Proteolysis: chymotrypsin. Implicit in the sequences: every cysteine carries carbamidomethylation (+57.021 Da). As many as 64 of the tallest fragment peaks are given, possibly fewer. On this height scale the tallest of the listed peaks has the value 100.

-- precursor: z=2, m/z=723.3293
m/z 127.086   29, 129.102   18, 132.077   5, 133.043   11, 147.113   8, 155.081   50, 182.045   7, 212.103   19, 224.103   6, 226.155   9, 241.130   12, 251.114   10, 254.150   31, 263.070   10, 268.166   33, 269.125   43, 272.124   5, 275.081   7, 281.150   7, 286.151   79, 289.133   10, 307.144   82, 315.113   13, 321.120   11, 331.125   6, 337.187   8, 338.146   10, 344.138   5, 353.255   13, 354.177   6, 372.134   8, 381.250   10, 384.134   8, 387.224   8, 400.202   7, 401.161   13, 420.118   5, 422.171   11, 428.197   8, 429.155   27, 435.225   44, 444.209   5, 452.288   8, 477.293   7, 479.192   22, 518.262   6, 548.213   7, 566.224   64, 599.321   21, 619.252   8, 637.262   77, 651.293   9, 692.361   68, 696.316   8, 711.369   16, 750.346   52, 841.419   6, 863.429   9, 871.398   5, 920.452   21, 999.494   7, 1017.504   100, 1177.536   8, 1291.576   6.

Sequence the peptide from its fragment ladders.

From precursor m/z 723.3293 and charge 2+, the neutral mass comes to 1444.644 Da.

Here is the y series, read from the C-terminus and starting from water plus a proton (19.018):
y1 147.113: +128.095 = K
y2 307.144: +160.031 = C(+57.02)
y3 422.171: +115.027 = D
y4 479.192: +57.021 = G
y5 566.224: +87.032 = S
y6 637.262: +71.038 = A
y7 750.346: +113.084 = L/I
y8 863.429: +113.083 = L/I
y9 920.452: +57.023 = G
y10 1017.504: +97.052 = P
y11 1177.536: +160.032 = C(+57.02)
y12 1291.576: +114.040 = N
What remains between the final y ion and the whole peptide (MH+)? 154.08 = a gap that could be G + P

We read the b series from the N-terminus, starting from a proton (1.007):
b2 155.081: +154.074 = a gap that could be G + P
b3 269.125: +114.044 = N
b4 429.155: +160.030 = C(+57.02)
b? 696.316: +267.161 = a gap, not read here

Putting the steps together: [gap 154.074]NCPGLLASGDCK. This is not a full sequence. L = Leu or Ile.

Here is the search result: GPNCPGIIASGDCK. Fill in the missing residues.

GP accounts for the 154.074 gap (calc. 154.074).
Whole peptide: calculated 1444.644 Da, measured 1444.644.

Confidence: 0.99
Annotated peaks: [(127.086, "a2"), (129.102, "y1-H2O"), (133.043, "Imm-C(cam)"), (147.113, "y1"), (155.081, "b2"), (212.103, "int(PN)"), (241.130, "a3"), (251.114, "b3-H2O"), (268.166, "int(PGI)"), (269.125, "b3"), (275.081, "int(NC)"), (289.133, "y2-H2O"), (307.144, "y2"), (315.113, "int(CPG)"), (331.125, "int(ASGD)"), (372.134, "int(PNC)"), (381.250, "int(PGII)"), (401.161, "a4"), (420.118, "int(SGDC)"), (422.171, "y3"), (428.197, "int(CPGI)"), (429.155, "b4"), (452.288, "int(PGIIA)"), (479.192, "y4"), (548.213, "y5-H2O"), (566.224, "y5"), (619.252, "y6-H2O"), (637.262, "y6"), (696.316, "b7"), (750.346, "y7"), (863.429, "y8"), (920.452, "y9"), (999.494, "y10-H2O"), (1017.504, "y10"), (1177.536, "y11"), (1291.576, "y12")]